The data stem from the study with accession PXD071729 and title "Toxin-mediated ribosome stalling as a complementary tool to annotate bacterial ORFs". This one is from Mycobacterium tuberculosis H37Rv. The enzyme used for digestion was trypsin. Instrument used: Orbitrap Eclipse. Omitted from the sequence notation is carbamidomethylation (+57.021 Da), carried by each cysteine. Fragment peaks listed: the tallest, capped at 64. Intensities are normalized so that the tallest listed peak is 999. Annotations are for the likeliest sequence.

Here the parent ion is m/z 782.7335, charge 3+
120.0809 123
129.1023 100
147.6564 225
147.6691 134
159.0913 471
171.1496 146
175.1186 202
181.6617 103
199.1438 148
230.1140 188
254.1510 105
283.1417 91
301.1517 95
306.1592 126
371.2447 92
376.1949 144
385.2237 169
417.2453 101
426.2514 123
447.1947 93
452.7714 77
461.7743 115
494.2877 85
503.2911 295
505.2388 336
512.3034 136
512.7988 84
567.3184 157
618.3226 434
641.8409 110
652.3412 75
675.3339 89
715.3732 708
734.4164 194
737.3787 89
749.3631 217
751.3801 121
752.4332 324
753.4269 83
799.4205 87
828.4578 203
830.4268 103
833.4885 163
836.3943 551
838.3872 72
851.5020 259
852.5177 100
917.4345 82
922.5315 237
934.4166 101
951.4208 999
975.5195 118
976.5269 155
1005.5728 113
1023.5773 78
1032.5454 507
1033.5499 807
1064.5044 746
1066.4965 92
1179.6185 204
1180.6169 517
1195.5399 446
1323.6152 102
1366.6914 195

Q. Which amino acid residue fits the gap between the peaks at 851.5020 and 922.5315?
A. Gap 71.0295: alanine (A), residue mass 71.0371.

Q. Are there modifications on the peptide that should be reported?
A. No modification to report.

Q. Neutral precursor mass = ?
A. That works out to 2345.179 Da: (m/z − 1.00728) × 3.

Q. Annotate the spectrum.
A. {"175.1186": "y1", "376.1949": "y3", "505.2388": "y4", "618.3226": "y5", "749.3631": "y6", "836.3943": "y7", "951.4208": "y8", "1064.5044": "y9", "1195.5399": "y10", "1323.6152": "y11", "752.4332": "b7", "851.5020": "b8", "426.2514": "b8++", "922.5315": "b9", "461.7743": "b9++", "1023.5773": "b10", "512.3034": "b10++", "641.8409": "b12++", "799.4205": "b15++", "301.1517": "y5-NH3++", "734.4164": "b7-H2O", "833.4885": "b8-H2O", "417.2453": "b8-H2O++", "452.7714": "b9-H2O++", "1005.5728": "b10-H2O", "503.2911": "b10-H2O++", "567.3184": "b11-H2O++", "230.1140": "internal TQ", "447.1947": "internal MLDS"}

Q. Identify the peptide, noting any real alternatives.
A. ENAKPVIVATQMLDSMIENSR (prob. 99%)

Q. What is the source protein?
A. Pyruvate kinase (pyk, P9WKE5), residues 267 to 287.

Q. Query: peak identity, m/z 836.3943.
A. m/z 836.3943: y7, the last 7 residues (SMIENSR), charge 1+.